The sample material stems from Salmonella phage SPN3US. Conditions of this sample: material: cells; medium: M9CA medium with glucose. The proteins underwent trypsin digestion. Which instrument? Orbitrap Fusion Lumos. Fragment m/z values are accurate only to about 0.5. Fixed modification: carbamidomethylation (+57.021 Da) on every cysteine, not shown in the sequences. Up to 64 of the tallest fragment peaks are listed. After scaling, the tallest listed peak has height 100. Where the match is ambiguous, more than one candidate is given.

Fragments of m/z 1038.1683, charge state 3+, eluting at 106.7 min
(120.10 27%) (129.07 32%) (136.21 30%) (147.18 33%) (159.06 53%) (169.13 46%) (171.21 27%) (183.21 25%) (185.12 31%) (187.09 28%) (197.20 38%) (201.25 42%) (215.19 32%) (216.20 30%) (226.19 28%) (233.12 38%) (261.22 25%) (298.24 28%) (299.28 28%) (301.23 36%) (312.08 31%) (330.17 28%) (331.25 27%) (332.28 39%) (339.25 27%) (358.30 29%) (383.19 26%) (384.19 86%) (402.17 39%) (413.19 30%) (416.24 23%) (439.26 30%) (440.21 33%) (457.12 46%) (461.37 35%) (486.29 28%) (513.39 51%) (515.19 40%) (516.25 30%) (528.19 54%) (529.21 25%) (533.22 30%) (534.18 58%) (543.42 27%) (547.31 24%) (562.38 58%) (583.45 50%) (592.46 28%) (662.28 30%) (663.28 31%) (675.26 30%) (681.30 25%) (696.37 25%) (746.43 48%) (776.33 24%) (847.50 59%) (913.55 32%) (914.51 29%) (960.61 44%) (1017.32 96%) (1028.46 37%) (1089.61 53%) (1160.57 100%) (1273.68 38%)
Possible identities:
1) ADNTMFIGNDPVTDDTMIAELTALTEGKK selected as M+1	very likely
Modifications: none
Intensity explained: 46%
Cleavages seen: 15 of 28
Identified fragments: immonium F 120.10, y1-H2O 129.07, y1 147.18, a2 159.06, b2 187.09, b3 301.23, y3 332.28, b4-H2O 384.19, b4 402.17, y4 461.37, b5-H2O 515.19, b5 533.22, y5 562.38, b6-H2O 662.28, b6-NH3 663.28, y6 675.26, y7 746.43, b7-NH3 776.33, y8 847.50, y9 960.61, y19²⁺ 1017.32, y10 1089.61, y11 or y22²⁺ 1160.57, y12 1273.68